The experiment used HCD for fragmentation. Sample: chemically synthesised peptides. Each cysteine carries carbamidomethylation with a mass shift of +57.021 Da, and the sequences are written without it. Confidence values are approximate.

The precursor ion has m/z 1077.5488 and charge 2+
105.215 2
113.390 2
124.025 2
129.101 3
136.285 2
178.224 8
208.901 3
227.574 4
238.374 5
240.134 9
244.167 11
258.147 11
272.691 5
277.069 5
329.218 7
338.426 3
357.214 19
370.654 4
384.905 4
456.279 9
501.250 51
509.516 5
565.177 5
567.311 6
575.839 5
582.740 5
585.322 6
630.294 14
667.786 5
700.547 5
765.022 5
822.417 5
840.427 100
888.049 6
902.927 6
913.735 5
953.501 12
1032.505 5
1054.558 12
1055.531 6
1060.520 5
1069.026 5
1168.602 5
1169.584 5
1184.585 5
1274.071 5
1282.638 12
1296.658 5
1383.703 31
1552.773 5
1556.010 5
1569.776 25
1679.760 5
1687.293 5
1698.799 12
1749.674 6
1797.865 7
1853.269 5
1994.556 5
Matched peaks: 244.167 y2+, 501.250 y4+, 630.294 y5+, 840.427 y7+, 953.501 y8+, 1054.558 y9+, 1168.602 y10+, 1282.638 y11+, 1383.703 y12+, 1569.776 y13+, 1698.799 y14+, 1797.865 y15+, 258.147 b3+, 357.214 b4+, 456.279 b5+, 585.322 b6+, 129.101 y1-H2O+, 822.417 y7-H2O+, 1552.773 y13-NH3+, 240.134 b3-H2O+, 567.311 b6-H2O+, 1296.658 b12-H2O+, 329.218 a4+, 1069.026 parent-NH3++
Proposed peptide: GSIVVEWTNNTLPLEPCPK
How sure: confident
Modifications: only the fixed ones; Bond coverage: 13 of 18; Precursor neutral mass: 2153.083 Da